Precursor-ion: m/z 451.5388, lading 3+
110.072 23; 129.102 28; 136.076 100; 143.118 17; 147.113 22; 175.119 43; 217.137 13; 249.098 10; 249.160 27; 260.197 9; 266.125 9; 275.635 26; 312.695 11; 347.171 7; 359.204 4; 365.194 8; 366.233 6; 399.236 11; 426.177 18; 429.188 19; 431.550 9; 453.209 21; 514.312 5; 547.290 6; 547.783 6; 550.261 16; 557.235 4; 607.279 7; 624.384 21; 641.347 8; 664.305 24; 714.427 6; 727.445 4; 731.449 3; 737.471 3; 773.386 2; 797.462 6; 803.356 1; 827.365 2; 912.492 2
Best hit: QHYPYGGPYDR (0.99)
Modifications: none
Chemical formula: C62H81N17O18
Monoisotopic mass: 1351.5945 Da
Bonds covered: 8 of 10
From protein: AT-rich interactive domain-containing protein 1A (Arid1a, A2BH40)
Residues: 1278-1288
Measured neutral mass: 1351.595 Da
Order not shown by the fragments: Q1-H2, Y9-D10
Peak annotations:
110.072 23 immonium H; 129.102 28 ?; 136.076 100 immonium Y; 143.118 17 ?; 147.113 22 ?; 175.119 43 y1; 217.137 13 ?; 249.098 10 b2-17; 249.160 27 ?; 260.197 9 ?; 266.125 9 b2; 275.635 26 y4(2+); 312.695 11 ?; 347.171 7 ?; 359.204 4 ?; 365.194 8 ?; 366.233 6 ?; 399.236 11 ?; 426.177 18 ?; 429.188 19 b3; 431.550 9 ?; 453.209 21 y3; 514.312 5 ?; 547.290 6 ?; 547.783 6 ?; 550.261 16 y4; 557.235 4 ?; 607.279 7 y5; 624.384 21 ?; 641.347 8 ?; 664.305 24 y6; 714.427 6 ?; 727.445 4 ?; 731.449 3 ?; 737.471 3 ?; 773.386 2 ?; 797.462 6 ?; 803.356 1 ?; 827.365 2 y7; 912.492 2 ?

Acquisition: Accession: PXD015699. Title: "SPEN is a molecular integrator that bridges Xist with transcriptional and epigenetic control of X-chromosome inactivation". Taxonomy: Mus musculus. Experimental condition: material: nuclear extract; extract: GFP-trap immunoprecipitate. Enzymatic digestion was performed using trypsin. Mass spectrometer: Q Exactive HF-X. Fragmentation method: HCD.